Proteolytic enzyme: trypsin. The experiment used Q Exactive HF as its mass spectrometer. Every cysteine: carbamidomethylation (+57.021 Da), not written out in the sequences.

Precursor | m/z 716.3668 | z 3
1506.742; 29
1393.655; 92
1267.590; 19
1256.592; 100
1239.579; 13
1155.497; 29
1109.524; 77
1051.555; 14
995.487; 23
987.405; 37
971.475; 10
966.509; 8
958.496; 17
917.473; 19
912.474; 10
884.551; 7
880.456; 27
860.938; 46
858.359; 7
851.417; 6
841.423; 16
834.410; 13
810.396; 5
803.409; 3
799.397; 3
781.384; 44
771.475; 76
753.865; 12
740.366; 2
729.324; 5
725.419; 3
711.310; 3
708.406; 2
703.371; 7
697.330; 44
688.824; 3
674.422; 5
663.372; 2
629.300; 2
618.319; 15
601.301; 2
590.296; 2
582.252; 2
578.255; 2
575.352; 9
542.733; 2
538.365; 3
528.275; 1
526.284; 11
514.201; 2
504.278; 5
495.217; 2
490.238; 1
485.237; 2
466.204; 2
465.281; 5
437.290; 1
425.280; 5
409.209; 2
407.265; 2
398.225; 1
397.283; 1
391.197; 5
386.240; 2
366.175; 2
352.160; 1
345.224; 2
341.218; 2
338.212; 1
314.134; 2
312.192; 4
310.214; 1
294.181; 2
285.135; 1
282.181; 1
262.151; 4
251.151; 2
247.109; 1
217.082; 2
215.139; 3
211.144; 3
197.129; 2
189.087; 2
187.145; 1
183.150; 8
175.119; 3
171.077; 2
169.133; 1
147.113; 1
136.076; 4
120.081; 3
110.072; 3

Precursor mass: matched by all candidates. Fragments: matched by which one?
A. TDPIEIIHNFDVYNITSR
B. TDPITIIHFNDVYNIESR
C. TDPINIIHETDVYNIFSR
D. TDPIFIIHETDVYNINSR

The answer is B, TDPITIIHFNDVYNIESR. Number of matched b and y ions: 6 for A, 19 for B, 7 for C and 6 for D.

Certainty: 99%
Fragment ions: 110.072 H immonium; 120.081 F immonium; 136.076 Y immonium; 175.119 y1; 183.150 internal PI-CO; 187.145 internal IT-CO; 189.087 a2; 197.129 internal IT-H2O; 211.144 internal PI; 215.139 internal IT; 217.082 b2; 251.151 internal IH; 262.151 y2; 285.135 internal HF; 294.181 internal PIT-H2O; 312.192 internal PIT; 314.134 b3; 391.197 y3; 409.209 b4-H2O; 425.280 internal PITI; 465.281 internal TIIH; 504.278 y4; 528.275 b5; 538.365 internal PITII; 601.301 y5-NH3; 618.319 y5; 688.824 y11-NH3++; 697.330 y11++; 753.865 y12++; 781.384 y6; 860.938 y14++; 880.456 y7; 917.473 y15++; 995.487 y8; 1109.524 y9; 1239.579 y10-NH3; 1256.592 y10; 1393.655 y11; 1506.742 y12
Looks chimeric with: DVHNIYGLYVHMATADGLR (3+), giving 345.224 y3; 352.160 b3; 466.204 b4; 703.371 y7; 834.410 y8; 971.475 y9